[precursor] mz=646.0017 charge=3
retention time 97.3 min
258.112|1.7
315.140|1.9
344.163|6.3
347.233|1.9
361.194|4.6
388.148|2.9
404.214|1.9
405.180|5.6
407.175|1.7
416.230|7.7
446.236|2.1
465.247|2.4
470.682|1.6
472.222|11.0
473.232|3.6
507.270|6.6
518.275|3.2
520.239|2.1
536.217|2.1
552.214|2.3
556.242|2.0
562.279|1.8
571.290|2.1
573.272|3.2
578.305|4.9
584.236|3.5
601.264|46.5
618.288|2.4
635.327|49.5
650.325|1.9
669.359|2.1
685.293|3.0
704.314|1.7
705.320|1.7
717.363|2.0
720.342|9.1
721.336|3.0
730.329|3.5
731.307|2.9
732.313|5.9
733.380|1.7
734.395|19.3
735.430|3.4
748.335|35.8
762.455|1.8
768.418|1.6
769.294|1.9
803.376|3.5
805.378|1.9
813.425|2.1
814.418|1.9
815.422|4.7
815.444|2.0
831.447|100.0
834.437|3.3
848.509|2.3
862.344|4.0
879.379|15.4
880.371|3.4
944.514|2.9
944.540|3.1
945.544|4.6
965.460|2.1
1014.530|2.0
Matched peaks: 507.27 -> y(4) | 578.31 -> y(5) +A | 635.33 -> y(6) +G | 734.40 -> y(7) +V | 831.45 -> y(8) +P | 416.23 -> y(8)^2 | 944.54 -> y(9) +L | 344.16 -> b(3) +[Formyl]-LAM | 472.22 -> b(4) +Q | 601.26 -> b(5) +E | 748.34 -> b(6) +F | 879.38 -> b(7) +M | 717.36 -> y(7)-17 | 814.42 -> y(8)-17 | 584.24 -> b(5)-17 | 730.33 -> b(6)-18 | 731.31 -> b(6)-17 | 862.34 -> b(7)-17 | 573.27 -> a(5) | 720.34 -> a(6) | 405.18 -> int(QEF) | 536.22 -> int(MQEF)
Top candidate: [Formyl]-LAMQEFMILPVGAANFR
Estimated confidence: probable
PTMs: formylation on the N-terminus; Calculated monoisotopic mass: 1934.9747 Da; Precursor error: +4.4 ppm; Backbone bonds with an ion: 11 of 16; Protein match: Alpha-enolase (ENO1, P06733); Position in protein: 163-179; Taxon: Homo sapiens

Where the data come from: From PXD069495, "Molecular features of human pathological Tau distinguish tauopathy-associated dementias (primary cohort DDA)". In terms of species, the sample is from Homo sapiens. Conditions of this sample: material: cerebral cortex; clinical group: Alzheimer disease; extract: sarkosyl-insoluble fraction. Protein digestion was performed with trypsin. Instrument of acquisition: timsTOF Pro.